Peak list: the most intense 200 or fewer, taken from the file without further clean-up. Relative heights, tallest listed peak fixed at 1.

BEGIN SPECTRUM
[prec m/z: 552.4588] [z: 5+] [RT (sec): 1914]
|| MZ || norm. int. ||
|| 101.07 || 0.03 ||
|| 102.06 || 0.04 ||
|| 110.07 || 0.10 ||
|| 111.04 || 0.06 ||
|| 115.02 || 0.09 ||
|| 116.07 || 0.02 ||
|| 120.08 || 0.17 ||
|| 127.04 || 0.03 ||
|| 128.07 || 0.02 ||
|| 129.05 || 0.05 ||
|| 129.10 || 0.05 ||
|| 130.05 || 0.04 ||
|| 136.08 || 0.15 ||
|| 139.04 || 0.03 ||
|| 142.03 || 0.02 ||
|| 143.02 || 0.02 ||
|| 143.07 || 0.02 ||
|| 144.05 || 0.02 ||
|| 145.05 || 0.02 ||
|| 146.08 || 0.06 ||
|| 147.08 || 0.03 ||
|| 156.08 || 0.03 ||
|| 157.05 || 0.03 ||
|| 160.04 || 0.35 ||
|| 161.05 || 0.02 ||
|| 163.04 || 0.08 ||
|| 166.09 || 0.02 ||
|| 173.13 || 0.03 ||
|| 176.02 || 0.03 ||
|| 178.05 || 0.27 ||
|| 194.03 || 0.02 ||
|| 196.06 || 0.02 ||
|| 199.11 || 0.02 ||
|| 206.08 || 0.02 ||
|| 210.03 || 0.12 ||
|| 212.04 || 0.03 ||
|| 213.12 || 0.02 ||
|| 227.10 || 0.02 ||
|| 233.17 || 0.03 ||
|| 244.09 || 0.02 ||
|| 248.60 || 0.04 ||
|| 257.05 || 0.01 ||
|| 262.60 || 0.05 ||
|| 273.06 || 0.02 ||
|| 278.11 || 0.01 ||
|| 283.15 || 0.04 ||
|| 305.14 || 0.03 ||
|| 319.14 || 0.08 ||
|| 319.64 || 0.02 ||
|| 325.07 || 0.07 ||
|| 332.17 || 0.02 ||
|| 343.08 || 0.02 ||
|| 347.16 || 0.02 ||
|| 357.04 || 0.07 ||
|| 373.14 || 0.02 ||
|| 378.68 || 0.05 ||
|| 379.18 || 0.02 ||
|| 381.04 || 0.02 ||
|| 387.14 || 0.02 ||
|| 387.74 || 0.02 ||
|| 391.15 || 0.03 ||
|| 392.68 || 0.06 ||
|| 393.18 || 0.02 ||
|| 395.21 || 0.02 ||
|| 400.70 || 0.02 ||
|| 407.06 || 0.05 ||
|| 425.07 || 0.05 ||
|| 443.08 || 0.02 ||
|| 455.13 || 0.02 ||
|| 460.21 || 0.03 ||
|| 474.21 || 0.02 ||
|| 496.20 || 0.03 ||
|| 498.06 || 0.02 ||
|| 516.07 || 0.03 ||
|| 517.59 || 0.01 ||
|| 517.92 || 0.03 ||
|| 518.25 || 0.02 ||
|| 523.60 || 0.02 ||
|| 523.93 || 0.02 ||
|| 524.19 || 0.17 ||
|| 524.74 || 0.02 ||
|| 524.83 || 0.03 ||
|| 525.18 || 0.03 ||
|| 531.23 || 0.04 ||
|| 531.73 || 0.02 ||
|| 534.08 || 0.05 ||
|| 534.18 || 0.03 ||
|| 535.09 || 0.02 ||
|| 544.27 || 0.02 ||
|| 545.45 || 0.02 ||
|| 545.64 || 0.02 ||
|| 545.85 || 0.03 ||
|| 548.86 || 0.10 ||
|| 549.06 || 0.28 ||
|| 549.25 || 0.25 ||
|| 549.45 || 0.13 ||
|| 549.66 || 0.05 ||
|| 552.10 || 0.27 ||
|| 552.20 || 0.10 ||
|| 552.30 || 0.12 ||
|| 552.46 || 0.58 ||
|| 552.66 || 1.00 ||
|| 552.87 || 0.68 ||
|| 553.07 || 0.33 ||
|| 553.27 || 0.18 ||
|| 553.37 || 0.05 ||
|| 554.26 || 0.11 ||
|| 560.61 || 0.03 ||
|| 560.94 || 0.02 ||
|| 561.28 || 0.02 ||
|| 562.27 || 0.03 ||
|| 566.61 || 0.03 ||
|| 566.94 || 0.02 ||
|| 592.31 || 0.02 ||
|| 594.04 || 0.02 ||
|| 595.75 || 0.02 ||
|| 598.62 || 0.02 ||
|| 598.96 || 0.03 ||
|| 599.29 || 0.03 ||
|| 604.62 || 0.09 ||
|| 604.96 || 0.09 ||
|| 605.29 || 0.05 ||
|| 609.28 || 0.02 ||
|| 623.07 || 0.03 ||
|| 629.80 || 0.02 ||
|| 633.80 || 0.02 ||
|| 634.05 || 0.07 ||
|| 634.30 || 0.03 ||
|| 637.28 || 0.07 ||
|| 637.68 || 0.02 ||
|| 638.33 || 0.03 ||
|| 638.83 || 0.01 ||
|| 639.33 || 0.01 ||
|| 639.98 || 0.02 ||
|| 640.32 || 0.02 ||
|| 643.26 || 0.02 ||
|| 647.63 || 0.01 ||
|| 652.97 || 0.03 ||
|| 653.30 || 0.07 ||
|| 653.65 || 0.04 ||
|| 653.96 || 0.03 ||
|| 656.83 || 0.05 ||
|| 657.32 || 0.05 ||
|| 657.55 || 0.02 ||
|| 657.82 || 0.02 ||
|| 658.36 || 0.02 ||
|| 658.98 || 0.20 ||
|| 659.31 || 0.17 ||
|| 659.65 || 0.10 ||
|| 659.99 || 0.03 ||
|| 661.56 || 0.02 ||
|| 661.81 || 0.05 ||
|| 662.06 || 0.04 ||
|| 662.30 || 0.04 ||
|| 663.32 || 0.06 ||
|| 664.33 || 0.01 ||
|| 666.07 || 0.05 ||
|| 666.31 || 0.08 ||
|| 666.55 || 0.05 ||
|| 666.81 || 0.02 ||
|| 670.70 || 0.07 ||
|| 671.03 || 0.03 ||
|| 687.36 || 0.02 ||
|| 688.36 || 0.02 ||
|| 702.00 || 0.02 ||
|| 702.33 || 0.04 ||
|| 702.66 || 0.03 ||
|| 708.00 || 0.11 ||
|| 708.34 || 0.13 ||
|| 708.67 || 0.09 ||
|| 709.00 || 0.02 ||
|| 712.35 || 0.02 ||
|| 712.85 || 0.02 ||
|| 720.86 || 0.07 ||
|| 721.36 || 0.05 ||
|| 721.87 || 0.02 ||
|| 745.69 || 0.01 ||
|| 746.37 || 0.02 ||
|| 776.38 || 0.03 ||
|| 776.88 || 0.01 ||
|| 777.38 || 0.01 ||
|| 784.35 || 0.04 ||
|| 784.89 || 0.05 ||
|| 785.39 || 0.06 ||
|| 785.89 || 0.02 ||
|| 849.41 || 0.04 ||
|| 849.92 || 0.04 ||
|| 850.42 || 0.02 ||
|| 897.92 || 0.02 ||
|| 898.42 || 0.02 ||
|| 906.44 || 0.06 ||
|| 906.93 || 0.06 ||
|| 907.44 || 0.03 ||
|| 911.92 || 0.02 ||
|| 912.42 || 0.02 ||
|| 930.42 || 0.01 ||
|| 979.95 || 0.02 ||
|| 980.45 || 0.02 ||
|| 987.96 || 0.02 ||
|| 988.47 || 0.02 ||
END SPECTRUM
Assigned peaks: 147.08 -> y1, 278.11 -> y2, 562.27 -> y4, 663.32 -> y5, 332.17 -> y5^2, 400.70 -> y6^2, 592.31 -> y10^2, 395.21 -> y10^3, 656.83 -> y11^2, 720.86 -> y12^2, 784.89 -> y13^2, 523.60 -> y13^3, 849.41 -> y14^2, 566.61 -> y14^3, 906.44 -> y15^2, 604.62 -> y15^3, 987.96 -> y16^2, 658.98 -> y16^3, 708.00 -> y17^3, 745.69 -> y18^3, 227.10 -> b2, 387.14 -> b3, 524.19 -> b4, 262.60 -> b4^2, 637.28 -> b5, 319.14 -> b5^2, 784.35 -> b6, 392.68 -> b6^2, 474.21 -> b7^2, 531.23 -> b8^2, 595.75 -> b9^2, 930.42 -> b15^2, 979.95 -> b16^2, 130.05 -> y1-NH3, 712.35 -> y12-NH3^2, 776.38 -> y13-NH3^2, 897.92 -> y15-NH3^2, 199.11 -> a2, 496.20 -> a4, 609.28 -> a5, 548.86 -> p-H2O^5, 549.06 -> p-NH3^5, 552.46 -> p^5, 101.07 -> immonium Q, 102.06 -> immonium E, 110.07 -> immonium H, 120.08 -> immonium F, 136.08 -> immonium Y, 319.64 -> b5^2 isotope, 393.18 -> b6^2 isotope, 523.93 -> y13^3 isotope, 531.73 -> b8^2 isotope, 549.25 -> p-NH3^5 isotope, 549.45 -> p-NH3^5 2nd isotope, 549.66 -> p-NH3^5 3rd isotope, 552.66 -> p^5 isotope, 566.94 -> y14^3 isotope, 604.96 -> y15^3 isotope, 605.29 -> y15^3 2nd isotope, 659.31 -> y16^3 isotope, 659.65 -> y16^3 2nd isotope, 659.99 -> y16^3 3rd isotope, 664.33 -> y5 isotope, 708.34 -> y17^3 isotope, 708.67 -> y17^3 2nd isotope, 709.00 -> y17^3 3rd isotope, 712.85 -> y12-NH3^2 isotope, 721.36 -> y12^2 isotope, 721.87 -> y12^2 2nd isotope, 776.88 -> y13-NH3^2 isotope, 777.38 -> y13-NH3^2 2nd isotope, 785.39 -> y13^2 isotope, 785.89 -> y13^2 2nd isotope, 849.92 -> y14^2 isotope, 850.42 -> y14^2 2nd isotope, 898.42 -> y15-NH3^2 isotope, 906.93 -> y15^2 isotope, 907.44 -> y15^2 2nd isotope, 980.45 -> b16^2 isotope, 988.47 -> y16^2 isotope
Candidate sequences:
1. PEC[+57.0215]HLFYNEQQEARGVHTQRMQ, probability 0.99
Modifications: carbamidomethylation on C3
Backbone bonds with an ion: 17 of 21
Protein's organism: Homo sapiens
Neutral mass: 2757.258 Da

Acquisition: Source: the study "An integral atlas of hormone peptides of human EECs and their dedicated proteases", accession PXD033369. The sample analysed here came from Homo sapiens. Recorded for this sample: genotype: CPE knockout. Proteolytic digestion was not part of the sample preparation. The instrument was Orbitrap Exploris 480.